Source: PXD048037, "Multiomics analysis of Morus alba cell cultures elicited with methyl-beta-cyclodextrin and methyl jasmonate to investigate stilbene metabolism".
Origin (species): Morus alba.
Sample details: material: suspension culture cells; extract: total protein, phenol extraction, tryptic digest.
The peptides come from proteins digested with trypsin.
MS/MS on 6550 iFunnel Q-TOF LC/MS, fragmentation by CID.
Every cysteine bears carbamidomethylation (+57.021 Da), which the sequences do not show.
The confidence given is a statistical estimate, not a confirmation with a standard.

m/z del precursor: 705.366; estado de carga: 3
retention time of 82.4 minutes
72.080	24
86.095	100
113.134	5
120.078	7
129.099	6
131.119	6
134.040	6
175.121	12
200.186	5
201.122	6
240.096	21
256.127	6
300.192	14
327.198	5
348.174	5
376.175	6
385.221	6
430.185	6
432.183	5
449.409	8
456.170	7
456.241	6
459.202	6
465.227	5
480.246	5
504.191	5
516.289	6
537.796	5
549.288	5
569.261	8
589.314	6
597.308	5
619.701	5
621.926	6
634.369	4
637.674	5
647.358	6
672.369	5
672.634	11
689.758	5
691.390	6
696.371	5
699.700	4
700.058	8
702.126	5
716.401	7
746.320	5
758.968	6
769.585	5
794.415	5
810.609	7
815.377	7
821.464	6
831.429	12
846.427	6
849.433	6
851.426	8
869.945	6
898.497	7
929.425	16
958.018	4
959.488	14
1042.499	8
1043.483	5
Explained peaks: 175.12: y1, 516.29: y4, 716.40: y6, 831.43: y7, 959.49: y8, 480.25: y8^2, 815.38: b7, 929.43: b8, 1042.50: b9, 385.22: y3-17, 869.95: y15-17^2, 240.10: b2-18, 456.17: b4-18, 569.26: b5-18, 201.12: SL internal, 456.24: LEVN internal, 72.08: immonium V, 86.10: immonium L/I
Shortlist: {"EQTDLEVNLLQDSLNNIR": "fairly confident, 90%"}
Mods: none
Elemental formula: C88H148N26O34
Calculated monoisotopic mass: 2113.0651 Da
Cleavages seen: 8 of 17
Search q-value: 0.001
Observed mass: 2113.076 Da
Residues the ladder does not order: E1-V7, S13-L14, N15-I17